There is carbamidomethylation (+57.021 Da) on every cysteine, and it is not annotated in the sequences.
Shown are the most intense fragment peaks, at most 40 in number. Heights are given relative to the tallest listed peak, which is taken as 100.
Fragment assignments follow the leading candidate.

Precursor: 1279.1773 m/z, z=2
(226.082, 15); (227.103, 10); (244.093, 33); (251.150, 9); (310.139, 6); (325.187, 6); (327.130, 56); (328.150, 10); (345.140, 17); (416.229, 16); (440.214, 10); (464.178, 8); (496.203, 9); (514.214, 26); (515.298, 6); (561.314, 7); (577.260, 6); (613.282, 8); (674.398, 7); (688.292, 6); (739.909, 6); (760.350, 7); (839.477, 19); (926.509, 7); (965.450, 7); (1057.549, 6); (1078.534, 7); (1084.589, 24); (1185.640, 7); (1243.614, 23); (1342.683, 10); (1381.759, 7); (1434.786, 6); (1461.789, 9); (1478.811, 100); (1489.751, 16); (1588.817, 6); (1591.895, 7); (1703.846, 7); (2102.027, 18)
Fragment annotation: [(1084.589, "y10+"), (1185.640, "y11+ +T"), (1381.759, "y13+ +PV"), (1478.811, "y14+ +P"), (739.909, "y14++"), (1591.895, "y15+ +L"), (577.260, "b5+"), (1461.789, "y14-NH3+"), (464.178, "internal-SFND")]
Top candidate: ISFNDIEFLPPVTPPNNVIAFGR
Certainty: good
Molecular formula: C120H181N29O33; Calculated mass: 2556.3377 Da; Precursor mass error: +0.9 ppm; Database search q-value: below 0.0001; Species: Staphylococcus aureus

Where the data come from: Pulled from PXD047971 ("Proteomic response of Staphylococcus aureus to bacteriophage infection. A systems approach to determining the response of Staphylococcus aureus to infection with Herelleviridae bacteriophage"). The sample was prepared from Staphylococcus aureus. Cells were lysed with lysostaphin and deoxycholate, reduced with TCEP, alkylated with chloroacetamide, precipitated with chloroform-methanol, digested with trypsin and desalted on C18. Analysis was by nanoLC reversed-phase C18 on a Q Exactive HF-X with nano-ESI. Conditions of this sample: strain: SA191REV (sequence type 239); material: cells; medium: LB. Digest: trypsin.